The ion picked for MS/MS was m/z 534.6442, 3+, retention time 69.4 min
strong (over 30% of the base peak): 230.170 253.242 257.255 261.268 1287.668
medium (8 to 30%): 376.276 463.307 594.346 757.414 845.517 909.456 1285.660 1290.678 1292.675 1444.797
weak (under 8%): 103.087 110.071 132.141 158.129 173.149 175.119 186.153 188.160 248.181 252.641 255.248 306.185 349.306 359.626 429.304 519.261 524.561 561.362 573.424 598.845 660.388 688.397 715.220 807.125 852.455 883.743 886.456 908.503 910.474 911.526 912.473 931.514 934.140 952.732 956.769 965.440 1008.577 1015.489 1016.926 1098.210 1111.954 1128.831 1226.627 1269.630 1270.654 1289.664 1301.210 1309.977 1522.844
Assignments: y1+ (376.276), y2+ (463.307), y3+ (594.346), y4+ (757.414), y5+ (886.456), y6+ (1015.489), b3+ (845.517), b4+ (1008.577), b6+ (1226.627), whole tag (230.170)
Possible sequences:
  (tmt)-K(tmt)EEYMSK(tmt) | 90%
Modifications: a TMT 6/10/11-plex tag on the N-terminus, a TMT 6/10/11-plex tag on K1 and a TMT 6/10/11-plex tag on K7; Molecular formula: C63[13C]12H123N12[15N]3O20S; Calculated monoisotopic mass: 1600.9103 Da; Precursor error: +0.3 ppm; Matched intensity: 17%; Bonds covered: 6 of 6; Precursor neutral mass: 1600.911 Da

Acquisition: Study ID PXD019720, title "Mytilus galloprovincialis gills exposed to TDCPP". This sample is of Mytilus galloprovincialis origin. Conditions of this sample: run type: fraction series; material: gills; mixed conditions: control, solvent control (acetone) and TDCPP 10 µg/L at 7 and 28 days; extract: high pH reversed-phase peptide fraction; fraction: fraction 7. The peptides result from digestion with trypsin. Acquisition was done on LTQ Orbitrap Elite.